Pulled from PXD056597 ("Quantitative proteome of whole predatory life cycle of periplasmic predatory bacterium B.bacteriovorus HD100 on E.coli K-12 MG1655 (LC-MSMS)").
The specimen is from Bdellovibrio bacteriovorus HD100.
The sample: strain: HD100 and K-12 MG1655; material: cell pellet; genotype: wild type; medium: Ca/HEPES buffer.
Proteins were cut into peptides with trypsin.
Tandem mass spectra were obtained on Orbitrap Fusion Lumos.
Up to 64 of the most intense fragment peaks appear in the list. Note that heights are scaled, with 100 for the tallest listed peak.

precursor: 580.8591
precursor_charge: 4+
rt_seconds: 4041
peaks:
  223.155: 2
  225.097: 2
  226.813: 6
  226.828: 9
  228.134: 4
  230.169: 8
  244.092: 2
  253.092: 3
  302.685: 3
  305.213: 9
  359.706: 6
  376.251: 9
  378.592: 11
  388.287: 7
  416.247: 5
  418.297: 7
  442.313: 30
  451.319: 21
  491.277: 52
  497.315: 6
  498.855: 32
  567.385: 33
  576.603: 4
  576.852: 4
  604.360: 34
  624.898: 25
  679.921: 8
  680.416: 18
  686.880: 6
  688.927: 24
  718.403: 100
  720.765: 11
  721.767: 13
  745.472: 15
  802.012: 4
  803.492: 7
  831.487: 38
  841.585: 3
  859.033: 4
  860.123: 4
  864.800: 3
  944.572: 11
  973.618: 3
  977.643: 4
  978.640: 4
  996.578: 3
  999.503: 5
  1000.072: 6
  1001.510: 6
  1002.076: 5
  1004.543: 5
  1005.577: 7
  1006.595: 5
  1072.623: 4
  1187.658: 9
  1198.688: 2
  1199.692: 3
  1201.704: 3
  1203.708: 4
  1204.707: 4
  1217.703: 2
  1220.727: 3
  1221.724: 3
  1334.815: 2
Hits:
1. (+304.21)-ADINLLQDHLK(+304.21)K(+304.21) (firm, 99%)
Chemical formula: C86[13C]21H181N21[15N]6O28; Intensity explained: 75%; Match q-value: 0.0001; Protein: Endonuclease MutS2 (mutS, Q6MNH7); Neutral mass: 2319.407 Da; Order taken from the database: none
Fragment assignments:
225.097  int. DH-CO
228.134  int. IN
244.092  int. QD
253.092  int. DH
305.213  tag ion
376.251  b1
378.592  y4+++
442.313  y2++
451.319  y1
491.277  b2
497.315  y7+++
498.855  y3++
567.385  y4++
576.603  precursor-NH3++++
576.852  precursor-NH3++++ M+1
604.360  b3
624.898  y5++
679.921  y6-H2O++
680.416  y6-NH3++
688.927  y6++
718.403  b4
745.472  y7++
802.012  y8++
803.492  a5
831.487  b5
859.033  y9++
944.572  b6
1072.623  b7
1187.658  b8